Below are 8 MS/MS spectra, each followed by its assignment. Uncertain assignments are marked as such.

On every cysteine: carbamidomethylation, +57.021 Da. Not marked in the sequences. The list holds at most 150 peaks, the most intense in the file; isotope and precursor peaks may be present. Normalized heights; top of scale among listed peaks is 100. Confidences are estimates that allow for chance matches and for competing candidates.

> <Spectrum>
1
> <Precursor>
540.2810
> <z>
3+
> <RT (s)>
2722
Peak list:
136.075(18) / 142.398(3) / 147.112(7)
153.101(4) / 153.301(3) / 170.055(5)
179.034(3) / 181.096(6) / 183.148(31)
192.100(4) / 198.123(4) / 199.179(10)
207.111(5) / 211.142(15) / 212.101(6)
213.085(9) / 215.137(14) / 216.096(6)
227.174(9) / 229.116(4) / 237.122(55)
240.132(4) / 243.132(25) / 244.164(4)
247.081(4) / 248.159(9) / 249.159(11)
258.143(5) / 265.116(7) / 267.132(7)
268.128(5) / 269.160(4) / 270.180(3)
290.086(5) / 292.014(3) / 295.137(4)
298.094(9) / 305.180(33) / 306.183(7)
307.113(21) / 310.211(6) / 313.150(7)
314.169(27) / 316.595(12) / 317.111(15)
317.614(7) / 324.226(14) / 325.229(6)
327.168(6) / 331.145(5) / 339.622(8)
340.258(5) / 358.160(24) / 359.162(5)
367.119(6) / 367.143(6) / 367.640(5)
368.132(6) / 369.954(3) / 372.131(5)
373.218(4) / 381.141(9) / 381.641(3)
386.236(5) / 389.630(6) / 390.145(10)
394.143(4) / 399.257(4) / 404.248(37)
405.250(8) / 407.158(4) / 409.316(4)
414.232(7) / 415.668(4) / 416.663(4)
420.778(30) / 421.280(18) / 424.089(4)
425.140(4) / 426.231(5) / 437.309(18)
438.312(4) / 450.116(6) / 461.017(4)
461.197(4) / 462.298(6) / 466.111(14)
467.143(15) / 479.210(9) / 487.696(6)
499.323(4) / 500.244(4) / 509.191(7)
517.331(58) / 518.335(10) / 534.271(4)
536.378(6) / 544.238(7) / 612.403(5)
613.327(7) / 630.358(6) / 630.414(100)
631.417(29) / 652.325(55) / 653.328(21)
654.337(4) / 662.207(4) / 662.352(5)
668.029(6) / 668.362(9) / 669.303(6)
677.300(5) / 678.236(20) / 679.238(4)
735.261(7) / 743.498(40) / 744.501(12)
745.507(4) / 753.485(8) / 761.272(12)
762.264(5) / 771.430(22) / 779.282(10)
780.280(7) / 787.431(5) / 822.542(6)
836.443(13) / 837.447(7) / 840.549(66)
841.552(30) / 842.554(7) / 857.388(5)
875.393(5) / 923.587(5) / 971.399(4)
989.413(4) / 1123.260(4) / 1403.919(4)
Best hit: no reliable match
Observed mass: 1617.821 Da

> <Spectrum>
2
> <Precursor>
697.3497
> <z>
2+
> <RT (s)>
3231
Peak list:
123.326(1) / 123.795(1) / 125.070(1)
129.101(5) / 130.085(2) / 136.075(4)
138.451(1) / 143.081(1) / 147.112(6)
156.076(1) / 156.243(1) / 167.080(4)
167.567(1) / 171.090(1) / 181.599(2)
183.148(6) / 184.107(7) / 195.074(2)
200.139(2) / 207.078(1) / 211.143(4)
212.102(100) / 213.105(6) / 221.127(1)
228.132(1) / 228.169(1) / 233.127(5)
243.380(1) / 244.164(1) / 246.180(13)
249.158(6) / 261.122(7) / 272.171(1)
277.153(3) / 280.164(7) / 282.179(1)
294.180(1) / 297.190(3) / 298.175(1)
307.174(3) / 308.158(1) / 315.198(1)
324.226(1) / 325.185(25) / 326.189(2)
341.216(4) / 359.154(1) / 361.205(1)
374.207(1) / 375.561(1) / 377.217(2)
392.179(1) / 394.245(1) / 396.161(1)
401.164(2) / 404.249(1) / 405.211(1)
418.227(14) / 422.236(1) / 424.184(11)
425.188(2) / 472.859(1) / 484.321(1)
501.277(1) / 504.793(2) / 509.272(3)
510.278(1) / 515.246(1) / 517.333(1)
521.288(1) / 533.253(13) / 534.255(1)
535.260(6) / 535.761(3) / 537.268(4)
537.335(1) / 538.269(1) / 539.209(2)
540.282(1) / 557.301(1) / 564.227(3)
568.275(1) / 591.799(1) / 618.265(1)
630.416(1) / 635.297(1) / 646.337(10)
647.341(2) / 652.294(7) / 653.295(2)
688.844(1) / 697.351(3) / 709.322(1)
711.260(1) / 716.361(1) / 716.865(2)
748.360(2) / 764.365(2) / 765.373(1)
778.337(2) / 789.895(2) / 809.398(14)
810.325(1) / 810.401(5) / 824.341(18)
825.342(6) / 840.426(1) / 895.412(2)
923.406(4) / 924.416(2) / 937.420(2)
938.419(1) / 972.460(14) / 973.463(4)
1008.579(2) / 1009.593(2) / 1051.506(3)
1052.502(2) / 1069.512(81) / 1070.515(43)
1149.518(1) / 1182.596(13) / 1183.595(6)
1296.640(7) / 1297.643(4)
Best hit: unassigned
Observed mass: 1392.685 Da

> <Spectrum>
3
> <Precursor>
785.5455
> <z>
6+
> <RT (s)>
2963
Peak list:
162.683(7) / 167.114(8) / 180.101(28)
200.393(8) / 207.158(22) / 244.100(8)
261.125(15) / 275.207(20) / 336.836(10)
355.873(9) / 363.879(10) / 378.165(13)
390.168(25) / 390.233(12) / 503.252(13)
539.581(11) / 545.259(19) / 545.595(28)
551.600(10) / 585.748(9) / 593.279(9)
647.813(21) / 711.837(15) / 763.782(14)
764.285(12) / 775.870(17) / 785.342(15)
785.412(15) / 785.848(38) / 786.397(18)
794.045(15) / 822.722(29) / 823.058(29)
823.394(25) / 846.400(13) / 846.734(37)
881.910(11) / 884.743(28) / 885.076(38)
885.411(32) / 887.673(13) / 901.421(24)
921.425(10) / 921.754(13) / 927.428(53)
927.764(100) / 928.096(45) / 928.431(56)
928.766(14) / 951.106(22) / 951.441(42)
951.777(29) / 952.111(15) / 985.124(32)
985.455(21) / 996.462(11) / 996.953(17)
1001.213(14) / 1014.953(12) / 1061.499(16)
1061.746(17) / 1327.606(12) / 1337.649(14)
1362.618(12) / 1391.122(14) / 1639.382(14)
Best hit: unknown
Observed mass: 4707.229 Da

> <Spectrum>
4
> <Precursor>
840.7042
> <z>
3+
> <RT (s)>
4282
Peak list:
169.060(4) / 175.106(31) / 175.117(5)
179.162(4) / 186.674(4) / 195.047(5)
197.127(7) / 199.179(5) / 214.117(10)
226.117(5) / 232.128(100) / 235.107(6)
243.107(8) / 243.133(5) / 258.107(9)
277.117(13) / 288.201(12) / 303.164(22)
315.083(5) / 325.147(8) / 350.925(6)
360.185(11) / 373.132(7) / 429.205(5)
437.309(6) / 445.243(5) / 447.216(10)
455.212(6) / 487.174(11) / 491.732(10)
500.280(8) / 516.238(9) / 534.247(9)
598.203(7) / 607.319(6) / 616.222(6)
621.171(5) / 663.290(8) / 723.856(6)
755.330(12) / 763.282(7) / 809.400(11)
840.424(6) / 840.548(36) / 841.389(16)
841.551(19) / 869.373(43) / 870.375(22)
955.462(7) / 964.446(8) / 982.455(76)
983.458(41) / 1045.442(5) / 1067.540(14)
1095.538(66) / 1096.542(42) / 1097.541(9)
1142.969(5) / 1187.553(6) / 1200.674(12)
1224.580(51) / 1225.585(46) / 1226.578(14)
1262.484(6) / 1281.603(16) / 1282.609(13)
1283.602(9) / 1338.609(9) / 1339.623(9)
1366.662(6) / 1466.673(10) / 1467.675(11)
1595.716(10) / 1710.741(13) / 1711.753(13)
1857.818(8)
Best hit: unassigned
Observed mass: 2519.091 Da

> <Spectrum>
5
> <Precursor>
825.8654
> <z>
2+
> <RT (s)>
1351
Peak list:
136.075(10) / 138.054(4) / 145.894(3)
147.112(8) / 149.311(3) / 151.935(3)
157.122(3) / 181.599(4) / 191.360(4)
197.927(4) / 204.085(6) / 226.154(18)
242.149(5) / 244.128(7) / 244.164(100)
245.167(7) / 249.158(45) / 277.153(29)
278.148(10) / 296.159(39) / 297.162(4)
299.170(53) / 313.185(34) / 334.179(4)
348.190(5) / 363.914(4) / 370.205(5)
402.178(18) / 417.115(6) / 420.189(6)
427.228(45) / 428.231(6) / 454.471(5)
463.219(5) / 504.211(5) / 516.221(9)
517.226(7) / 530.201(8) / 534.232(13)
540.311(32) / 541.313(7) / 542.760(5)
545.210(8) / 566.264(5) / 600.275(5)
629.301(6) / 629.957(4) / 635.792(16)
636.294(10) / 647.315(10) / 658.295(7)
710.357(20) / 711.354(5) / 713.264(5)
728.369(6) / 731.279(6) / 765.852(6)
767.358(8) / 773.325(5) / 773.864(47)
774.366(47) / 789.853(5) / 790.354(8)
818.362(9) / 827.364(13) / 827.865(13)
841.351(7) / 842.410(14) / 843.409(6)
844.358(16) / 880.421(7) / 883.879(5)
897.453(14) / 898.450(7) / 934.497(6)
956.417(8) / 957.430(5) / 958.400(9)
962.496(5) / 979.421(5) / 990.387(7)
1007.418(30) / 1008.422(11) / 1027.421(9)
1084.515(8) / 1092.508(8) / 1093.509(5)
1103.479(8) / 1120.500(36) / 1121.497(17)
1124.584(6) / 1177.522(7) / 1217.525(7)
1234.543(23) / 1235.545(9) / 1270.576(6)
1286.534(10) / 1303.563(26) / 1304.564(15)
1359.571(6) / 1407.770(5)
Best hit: unknown
Observed mass: 1649.716 Da

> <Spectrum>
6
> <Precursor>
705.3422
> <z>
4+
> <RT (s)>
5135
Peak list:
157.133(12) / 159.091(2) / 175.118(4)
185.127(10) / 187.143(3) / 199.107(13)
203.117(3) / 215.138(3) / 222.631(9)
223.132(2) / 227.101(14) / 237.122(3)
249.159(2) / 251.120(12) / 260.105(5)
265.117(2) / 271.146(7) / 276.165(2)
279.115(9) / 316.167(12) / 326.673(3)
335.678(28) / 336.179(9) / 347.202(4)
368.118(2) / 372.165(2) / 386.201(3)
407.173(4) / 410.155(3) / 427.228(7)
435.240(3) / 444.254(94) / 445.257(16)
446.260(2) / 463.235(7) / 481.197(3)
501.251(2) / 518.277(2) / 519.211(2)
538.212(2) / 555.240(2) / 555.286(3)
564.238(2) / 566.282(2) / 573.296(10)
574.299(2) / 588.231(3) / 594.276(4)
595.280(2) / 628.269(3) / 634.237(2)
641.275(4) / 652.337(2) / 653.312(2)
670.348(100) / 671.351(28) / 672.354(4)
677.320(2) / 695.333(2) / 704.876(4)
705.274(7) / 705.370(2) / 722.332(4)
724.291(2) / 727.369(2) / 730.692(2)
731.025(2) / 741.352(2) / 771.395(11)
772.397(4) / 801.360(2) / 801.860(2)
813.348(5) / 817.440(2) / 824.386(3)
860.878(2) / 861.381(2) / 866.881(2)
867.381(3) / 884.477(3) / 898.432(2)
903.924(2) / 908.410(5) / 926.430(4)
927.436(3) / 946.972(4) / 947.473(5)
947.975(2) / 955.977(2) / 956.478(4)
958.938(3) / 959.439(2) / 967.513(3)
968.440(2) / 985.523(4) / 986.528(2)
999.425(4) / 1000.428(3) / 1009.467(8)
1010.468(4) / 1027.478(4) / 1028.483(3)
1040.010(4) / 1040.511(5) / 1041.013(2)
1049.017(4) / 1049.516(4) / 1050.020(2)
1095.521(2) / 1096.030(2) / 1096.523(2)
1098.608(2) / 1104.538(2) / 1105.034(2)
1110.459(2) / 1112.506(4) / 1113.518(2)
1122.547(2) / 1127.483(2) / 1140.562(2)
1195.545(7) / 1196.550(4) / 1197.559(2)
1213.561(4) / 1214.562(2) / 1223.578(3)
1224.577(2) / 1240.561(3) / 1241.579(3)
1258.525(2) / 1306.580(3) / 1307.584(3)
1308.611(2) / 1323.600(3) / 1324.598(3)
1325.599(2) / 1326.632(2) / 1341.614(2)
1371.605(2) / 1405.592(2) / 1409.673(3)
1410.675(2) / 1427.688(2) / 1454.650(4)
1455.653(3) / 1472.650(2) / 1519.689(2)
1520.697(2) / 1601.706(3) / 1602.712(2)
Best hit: ALMFMQWGQFLDHDITLTPEPATR
Reliability: firm, 99%
Mass error: -7.9 ppm; Protein's organism: Mus musculus; Observed mass: 2817.340 Da
Fragment assignments: 670.35 y6, 444.25 y4, 671.35 y6 iso1, 335.68 y6^2+, 445.26 y4 iso1, 227.10 internal-PE, 199.11 internal-TP, 157.13 a2, 316.17 b3, 251.12 internal-MF-28, 771.40 y7, 185.13 b2, 573.30 y5, 279.12 internal-MF, 336.18 y6^2+ iso1, 222.63 y4^2+, 463.24 b4, 427.23 y4-17, 908.41 b7, 260.11 internal-MQ, 1040.51 y18-18^2+ iso1, 947.47 y17-18^2+ iso1, 347.20 y3, 594.28 b5, 772.40 y7 iso1, 407.17 internal-FMQ, 946.97 y17-18^2+, 1040.01 y18-18^2+, 672.35 y6 iso2, 175.12 y1, 956.48 y17^2+ iso1, 985.52 y9, 1049.52 y18^2+ iso1, 722.33 b6, 1049.02 y18^2+, 555.29 y5-18, 435.24 a4, 386.20 y7^2+, 884.48 y8, 967.51 y9-18, 215.14 internal-IT, 410.16 internal-MFM, 1240.56 b10, 1409.67 prec^2+, 958.94 b16-18^2+, 326.67 y6-18^2+, 187.14 internal-IT-28, 538.21 internal-MFMQ, 955.98 y17^2+, 159.09 Imm-W, 1041.01 y18-18^2+ iso2, 574.30 y5 iso1, 1104.54 y19-17^2+, 860.88 b14^2+, 276.17 y2, 861.38 b14^2+ iso1, 566.28 a5, 1105.03 y19-17^2+ iso1, 652.34 y6-18, 446.26 y4 iso2, 1098.61 y10, 947.98 y17-18^2+ iso2, 368.12 internal-DHD, 1308.61 y22-18^2+, 959.44 b16-18^2+ iso1, 223.13 y4^2+ iso1, 986.53 y9 iso1, 1050.02 y18^2+ iso2, 372.17 internal-QWG, 595.28 b5 iso1

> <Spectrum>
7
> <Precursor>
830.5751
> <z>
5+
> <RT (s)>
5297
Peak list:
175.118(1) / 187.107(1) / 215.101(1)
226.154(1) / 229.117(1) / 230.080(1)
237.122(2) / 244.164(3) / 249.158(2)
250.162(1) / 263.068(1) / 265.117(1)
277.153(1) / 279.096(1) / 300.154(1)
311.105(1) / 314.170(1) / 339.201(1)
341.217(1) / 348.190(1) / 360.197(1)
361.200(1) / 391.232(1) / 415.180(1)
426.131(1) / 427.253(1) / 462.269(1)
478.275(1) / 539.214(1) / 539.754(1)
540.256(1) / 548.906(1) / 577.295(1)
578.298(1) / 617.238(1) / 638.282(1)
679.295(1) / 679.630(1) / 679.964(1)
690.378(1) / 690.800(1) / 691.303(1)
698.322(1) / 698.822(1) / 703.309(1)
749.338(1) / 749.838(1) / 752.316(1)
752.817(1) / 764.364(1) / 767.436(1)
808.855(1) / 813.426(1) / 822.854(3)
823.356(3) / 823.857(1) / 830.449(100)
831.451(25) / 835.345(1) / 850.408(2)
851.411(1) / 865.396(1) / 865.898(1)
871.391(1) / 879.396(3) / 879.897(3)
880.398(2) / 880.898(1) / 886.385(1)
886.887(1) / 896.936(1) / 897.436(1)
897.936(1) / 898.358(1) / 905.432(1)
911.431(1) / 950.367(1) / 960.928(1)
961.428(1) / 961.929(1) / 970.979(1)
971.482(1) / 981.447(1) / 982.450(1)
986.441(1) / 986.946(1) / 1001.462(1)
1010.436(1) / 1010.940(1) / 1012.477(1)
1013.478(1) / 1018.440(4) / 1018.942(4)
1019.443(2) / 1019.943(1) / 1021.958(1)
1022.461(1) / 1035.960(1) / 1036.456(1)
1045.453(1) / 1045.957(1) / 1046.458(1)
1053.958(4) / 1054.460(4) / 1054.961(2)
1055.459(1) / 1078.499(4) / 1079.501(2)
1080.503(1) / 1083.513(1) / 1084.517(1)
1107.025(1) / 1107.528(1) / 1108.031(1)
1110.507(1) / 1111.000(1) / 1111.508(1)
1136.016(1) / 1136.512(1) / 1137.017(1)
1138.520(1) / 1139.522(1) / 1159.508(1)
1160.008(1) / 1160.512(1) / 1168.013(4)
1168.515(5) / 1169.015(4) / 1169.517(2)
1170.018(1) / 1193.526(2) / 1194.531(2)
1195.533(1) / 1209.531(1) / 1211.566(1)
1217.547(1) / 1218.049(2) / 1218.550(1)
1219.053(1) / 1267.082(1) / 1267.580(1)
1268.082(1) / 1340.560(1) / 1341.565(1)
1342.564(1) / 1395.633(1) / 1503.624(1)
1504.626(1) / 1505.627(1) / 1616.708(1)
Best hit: TYLNGDHVTHPDFM(ox)LYDALDVVLYM(ox)DPMCLDAFPK
Reliability: firm, 99%
Mass error: -7.8 ppm; Protein's organism: Schistosoma japonicum; Observed mass: 4147.839 Da
Fragment assignments: 1168.52 b20^2+ iso1, 1168.01 b20^2+, 1018.94 b17^2+ iso1, 1054.46 b18^2+ iso1, 1078.50 y9, 1169.02 b20^2+ iso2, 1053.96 b18^2+, 1018.44 b17^2+, 879.40 b15^2+, 879.90 b15^2+ iso1, 822.85 b14^2+, 244.16 y2, 823.36 b14^2+ iso1, 249.16 internal-YL-28, 1019.44 b17^2+ iso2, 850.41 y7, 1054.96 b18^2+ iso2, 1079.50 y9 iso1, 1193.53 y10, 1169.52 b20^2+ iso3, 237.12 a2, 880.40 b15^2+ iso2, 1194.53 y10 iso1, 1218.05 b21^2+ iso1, 426.13 internal-YM(ox)D, 277.15 internal-YL, 823.86 b14^2+ iso2, 1138.52 b10, 1217.55 b21^2+, 690.38 y6, 1218.55 b21^2+ iso2, 961.43 b16^2+ iso1, 577.30 y5, 960.93 b16^2+, 1019.94 b17^2+ iso3, 851.41 y7 iso1, 1055.46 b18^2+ iso3, 1340.56 y11, 539.75 y9^2+, 1080.50 y9 iso2, 539.21 internal-M(ox)LYD, 1139.52 b10 iso1, 1267.58 b22^2+ iso1, 462.27 y4, 391.23 y3, 1110.51 b19^2+, 314.17 internal-DVV, 265.12 b2, 1160.01 b20-17^2+ iso1, 981.45 y8, 1503.62 y12, 1195.53 y10 iso2, 1159.51 b20-17^2+, 1111.00 b19^2+ iso1, 1160.51 b20-17^2+ iso2, 1341.57 y11 iso1, 679.30 b17^3+, 880.90 b15^2+ iso3, 263.07 internal-M(ox)D, 1504.63 y12 iso1, 300.15 internal-DAL, 540.26 y9^2+ iso1, 679.63 b17^3+ iso1, 1268.08 b22^2+ iso2, 752.32 y12^2+, 961.93 b16^2+ iso2, 1267.08 b22^2+, 749.84 b13^2+ iso1, 1111.51 b19^2+ iso2, 752.82 y12^2+ iso1, 215.10 internal-DV, 1045.45 b18-17^2+, 187.11 internal-DV-28, 415.18 internal-DALD, 279.10 internal-YD, 427.25 internal-LDVV, 749.34 b13^2+, 679.96 b17^3+ iso2, 226.15 y2-18, 1046.46 b18-17^2+ iso2, 311.11 internal-YM(ox), 1219.05 b21^2+ iso3, 548.91 b14^3+, 250.16 internal-YL-28 iso1, 1001.46 b9, 229.12 internal-LD, 1045.96 b18-17^2+ iso1, 1342.56 y11 iso2, 578.30 y5 iso1, 617.24 internal-PMCLD, 1616.71 y13, 808.86 y13^2+, 1505.63 y12 iso2, 982.45 y8 iso1

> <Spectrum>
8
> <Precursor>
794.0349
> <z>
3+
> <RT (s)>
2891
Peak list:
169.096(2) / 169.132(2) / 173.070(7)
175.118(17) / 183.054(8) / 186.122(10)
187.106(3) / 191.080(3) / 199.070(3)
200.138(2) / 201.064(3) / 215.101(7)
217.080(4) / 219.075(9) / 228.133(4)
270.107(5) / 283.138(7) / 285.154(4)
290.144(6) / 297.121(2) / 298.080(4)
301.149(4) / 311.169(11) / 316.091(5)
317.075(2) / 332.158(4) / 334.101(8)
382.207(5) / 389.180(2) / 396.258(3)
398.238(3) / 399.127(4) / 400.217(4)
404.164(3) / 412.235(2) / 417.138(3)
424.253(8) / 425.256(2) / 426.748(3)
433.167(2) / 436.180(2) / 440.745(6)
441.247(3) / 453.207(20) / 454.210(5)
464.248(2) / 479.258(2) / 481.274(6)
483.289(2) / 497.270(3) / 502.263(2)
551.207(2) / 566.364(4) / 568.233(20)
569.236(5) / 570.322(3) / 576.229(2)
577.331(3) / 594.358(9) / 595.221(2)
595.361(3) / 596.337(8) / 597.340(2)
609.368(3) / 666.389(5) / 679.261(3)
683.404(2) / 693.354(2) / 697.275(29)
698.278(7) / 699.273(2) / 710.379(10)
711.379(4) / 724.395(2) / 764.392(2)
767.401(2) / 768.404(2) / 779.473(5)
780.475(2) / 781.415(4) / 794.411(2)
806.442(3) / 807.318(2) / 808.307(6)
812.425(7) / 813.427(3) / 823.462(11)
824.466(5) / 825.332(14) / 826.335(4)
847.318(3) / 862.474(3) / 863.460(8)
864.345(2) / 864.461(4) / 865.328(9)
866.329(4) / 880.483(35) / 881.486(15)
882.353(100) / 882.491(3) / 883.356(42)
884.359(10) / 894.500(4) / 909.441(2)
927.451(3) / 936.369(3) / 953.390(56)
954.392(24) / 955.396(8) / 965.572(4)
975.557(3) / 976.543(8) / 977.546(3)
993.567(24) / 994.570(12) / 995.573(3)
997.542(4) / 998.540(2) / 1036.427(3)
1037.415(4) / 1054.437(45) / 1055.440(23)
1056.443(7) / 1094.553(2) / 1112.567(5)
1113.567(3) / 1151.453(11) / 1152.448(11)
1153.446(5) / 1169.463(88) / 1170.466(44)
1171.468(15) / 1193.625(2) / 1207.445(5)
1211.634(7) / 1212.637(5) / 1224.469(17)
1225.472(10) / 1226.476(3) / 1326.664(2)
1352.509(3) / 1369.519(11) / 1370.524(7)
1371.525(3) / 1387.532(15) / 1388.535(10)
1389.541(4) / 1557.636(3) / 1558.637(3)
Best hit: no reliable match
Observed mass: 2379.083 Da

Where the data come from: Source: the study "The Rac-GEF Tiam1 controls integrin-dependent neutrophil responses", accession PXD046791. Sample: Mus musculus. The study asks how the Rac-GEF Tiam1 controls neutrophil adhesion, migration and effector responses. Proteins binding nucleotide-free GST-Rac1-G15A were pulled down from fMLP-stimulated wild type and Tiam1 knockout mouse neutrophils and identified by mass spectrometry. Conditions of this sample: material: neutrophils; treatment: fMLP; bait GST-Rac1-G15A; extract: GST-Rac1-G15A pull-down, high-pH reversed-phase fractions. Protease: trypsin. Fragmentation was carried out by HCD, with Orbitrap Fusion Lumos as the instrument.